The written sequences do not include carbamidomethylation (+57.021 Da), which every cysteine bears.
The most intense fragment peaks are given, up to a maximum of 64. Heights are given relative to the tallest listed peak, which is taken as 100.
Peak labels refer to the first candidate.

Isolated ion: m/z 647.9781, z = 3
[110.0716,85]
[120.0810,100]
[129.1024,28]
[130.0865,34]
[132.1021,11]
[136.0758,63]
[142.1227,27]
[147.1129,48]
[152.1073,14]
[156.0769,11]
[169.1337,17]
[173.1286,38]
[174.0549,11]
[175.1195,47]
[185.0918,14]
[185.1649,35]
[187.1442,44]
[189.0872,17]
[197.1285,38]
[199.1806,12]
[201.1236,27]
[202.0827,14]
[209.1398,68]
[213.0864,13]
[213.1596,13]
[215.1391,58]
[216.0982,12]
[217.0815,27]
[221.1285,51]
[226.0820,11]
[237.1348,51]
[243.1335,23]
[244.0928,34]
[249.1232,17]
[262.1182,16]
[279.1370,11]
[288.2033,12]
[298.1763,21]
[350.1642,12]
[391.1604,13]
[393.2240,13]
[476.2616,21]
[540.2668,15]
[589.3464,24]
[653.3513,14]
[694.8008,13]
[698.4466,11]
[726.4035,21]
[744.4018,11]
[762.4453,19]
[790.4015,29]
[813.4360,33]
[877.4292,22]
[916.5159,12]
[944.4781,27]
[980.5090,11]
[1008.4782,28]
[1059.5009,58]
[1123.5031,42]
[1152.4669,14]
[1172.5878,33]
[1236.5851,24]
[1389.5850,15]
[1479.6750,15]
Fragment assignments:
* 110.0716 = Imm-H
* 120.0810 = Imm-F
* 175.1195 = y1
* 187.1442 = a2
* 197.1285 = b2-H2O
* 215.1391 = b2
* 262.1182 = y4-NH3++
* 298.1763 = b3-H2O
* 391.1604 = internal-FNE
* 393.2240 = y3
* 476.2616 = y4-CH4SO
* 540.2668 = y4
* 589.3464 = y5-CH4SO
* 653.3513 = y5
* 726.4035 = y6-CH4SO
* 790.4015 = y6
* 813.4360 = y7-CH4SO
* 877.4292 = y7
* 944.4781 = y8-CH4SO
* 1008.4782 = y8
* 1059.5009 = y9-CH4SO
* 1123.5031 = y9
* 1172.5878 = y10-CH4SO
* 1236.5851 = y10
* 1479.6750 = y12
Ranking:
- LTTFNEIDMSHIM[Oxidation]AFR (confident)
Mods: oxidation on M13
Share of listed intensity explained: 49%
Cleavages seen: 11 of 15
Observed mass: 1940.912 Da

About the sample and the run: Organisms in this study: Spodoptera frugiperda and Trichoplusia ni. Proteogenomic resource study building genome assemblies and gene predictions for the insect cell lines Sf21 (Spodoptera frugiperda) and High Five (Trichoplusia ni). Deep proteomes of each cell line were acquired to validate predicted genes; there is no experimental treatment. Peptides were produced with trypsin as the protease. Where isotope peaks gave a fragment's charge, it was converted to its singly charged m/z.